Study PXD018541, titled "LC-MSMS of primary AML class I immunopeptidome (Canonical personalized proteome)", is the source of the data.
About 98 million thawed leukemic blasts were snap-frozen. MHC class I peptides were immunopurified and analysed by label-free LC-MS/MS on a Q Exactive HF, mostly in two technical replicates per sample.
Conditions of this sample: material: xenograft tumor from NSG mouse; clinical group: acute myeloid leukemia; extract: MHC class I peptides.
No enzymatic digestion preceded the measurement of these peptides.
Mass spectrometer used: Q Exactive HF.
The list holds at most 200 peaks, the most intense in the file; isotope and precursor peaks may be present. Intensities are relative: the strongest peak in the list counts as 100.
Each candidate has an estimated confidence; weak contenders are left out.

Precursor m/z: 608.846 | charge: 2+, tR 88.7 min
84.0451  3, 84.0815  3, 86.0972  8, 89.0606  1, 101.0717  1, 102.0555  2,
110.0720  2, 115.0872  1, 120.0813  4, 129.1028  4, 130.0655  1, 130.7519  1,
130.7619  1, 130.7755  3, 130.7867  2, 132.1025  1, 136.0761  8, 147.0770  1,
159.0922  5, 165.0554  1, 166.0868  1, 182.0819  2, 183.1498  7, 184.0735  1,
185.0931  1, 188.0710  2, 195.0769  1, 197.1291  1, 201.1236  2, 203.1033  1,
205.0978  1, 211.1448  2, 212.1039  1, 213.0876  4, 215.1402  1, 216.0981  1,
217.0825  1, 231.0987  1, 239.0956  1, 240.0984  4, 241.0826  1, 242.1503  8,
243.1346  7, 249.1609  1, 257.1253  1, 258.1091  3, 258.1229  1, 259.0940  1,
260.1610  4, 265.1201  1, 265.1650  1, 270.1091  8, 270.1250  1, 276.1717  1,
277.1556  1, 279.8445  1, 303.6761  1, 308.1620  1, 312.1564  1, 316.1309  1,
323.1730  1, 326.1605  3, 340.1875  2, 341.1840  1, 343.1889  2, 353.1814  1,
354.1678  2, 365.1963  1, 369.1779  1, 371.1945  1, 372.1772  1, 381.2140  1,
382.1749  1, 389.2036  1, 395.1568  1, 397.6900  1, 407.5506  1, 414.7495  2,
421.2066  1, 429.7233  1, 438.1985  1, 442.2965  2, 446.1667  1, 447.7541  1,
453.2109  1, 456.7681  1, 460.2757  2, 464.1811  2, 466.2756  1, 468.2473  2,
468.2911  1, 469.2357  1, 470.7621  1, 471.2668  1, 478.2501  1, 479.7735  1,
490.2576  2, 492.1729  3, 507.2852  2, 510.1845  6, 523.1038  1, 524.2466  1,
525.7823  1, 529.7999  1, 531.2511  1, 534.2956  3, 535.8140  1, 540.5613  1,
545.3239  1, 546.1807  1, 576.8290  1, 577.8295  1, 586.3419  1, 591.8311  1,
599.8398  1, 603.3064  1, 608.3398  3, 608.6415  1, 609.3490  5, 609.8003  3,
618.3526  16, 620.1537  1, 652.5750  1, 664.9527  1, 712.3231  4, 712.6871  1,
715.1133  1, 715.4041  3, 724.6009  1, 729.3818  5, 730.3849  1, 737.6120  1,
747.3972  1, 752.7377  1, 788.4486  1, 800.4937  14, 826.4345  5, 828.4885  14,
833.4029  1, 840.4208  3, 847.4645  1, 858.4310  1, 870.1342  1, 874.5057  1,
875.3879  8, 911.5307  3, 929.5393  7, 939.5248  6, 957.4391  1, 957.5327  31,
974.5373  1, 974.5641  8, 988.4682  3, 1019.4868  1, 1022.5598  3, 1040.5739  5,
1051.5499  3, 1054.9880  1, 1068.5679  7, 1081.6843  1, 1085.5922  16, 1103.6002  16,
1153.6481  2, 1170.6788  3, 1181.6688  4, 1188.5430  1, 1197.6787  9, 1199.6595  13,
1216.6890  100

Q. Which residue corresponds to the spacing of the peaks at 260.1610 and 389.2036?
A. The gap comes to 129.0426. The residue that fits is glutamate (E), residue mass 129.0426.

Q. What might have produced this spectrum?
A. WRFKPIEQL (confident, 99%)

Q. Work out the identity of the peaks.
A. 84.0451 -> imm. E-H2O; 84.0815 -> imm. K-NH3; 86.0972 -> imm. L/I; 101.0717 -> imm. Q; 102.0555 -> imm. E; 120.0813 -> imm. F; 132.1025 -> y1+; 159.0922 -> imm. W; 242.1503 -> y2-H2O+; 243.1346 -> y2-NH3+; 260.1610 -> y2+; 326.1605 -> b2-NH3+; 340.1875 -> int(PIE); 343.1889 -> b2+; 371.1945 -> y3-H2O+; 372.1772 -> y3-NH3+; 389.2036 -> y3+; 414.7495 -> b6++; 468.2473 -> int(PIEQ); 470.7621 -> b7-NH3++; 490.2576 -> b3+; 534.2956 -> b8-H2O++; 599.8398 -> prec-H2O++; 618.3526 -> b4+; 715.4041 -> b5+; 800.4937 -> a6+; 828.4885 -> b6+; 874.5057 -> y7+; 929.5393 -> a7+; 939.5248 -> b7-H2O+; 957.5327 -> b7+; 1068.5679 -> b8-NH3+; 1085.5922 -> b8+; 1216.6890 -> prec+

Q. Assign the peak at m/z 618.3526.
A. m/z 618.3526 = b4+; the first 4 residues (WRFK), charge 1+.